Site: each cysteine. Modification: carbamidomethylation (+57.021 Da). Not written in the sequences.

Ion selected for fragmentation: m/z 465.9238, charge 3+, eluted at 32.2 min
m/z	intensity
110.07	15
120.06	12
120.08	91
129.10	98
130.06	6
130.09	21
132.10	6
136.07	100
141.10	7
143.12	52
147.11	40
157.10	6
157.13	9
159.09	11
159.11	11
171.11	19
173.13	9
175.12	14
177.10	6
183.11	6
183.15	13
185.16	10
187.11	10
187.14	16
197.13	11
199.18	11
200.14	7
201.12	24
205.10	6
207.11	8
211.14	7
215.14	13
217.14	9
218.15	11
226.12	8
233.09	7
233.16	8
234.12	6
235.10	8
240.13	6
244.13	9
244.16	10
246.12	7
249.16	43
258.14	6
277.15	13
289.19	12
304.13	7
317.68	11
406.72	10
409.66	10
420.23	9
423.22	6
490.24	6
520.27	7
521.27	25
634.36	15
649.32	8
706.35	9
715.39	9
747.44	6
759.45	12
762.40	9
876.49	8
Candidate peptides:
#1 LYDKELITMAAK: 0.99
Modified residues: none
Calculated monoisotopic mass: 1394.7479 Da
Bond coverage: 9 of 11
Residues the ladder does not order: L1-Y2, D3-K4
Assigned peaks: 129.10 y1-H2O; 130.09 y1-NH3; 136.07 imm. Y; 147.11 y1; 200.14 y2-H2O; 201.12 y2-NH3; 218.15 y2; 249.16 a2; 277.15 b2; 289.19 y3; 304.13 int(TMA); 317.68 y6++; 420.23 y4; 520.27 b4; 521.27 y5; 634.36 y6; 649.32 b5; 747.44 y7; 762.40 b6; 876.49 y8

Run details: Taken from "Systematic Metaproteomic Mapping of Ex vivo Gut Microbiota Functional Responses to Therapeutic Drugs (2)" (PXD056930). Sample conditions: organism: human gut metagenome; material: feces (ex vivo cultured gut microbiota). The digest was prepared with trypsin. Which instrument and fragmentation? Orbitrap Exploris 480 and HCD.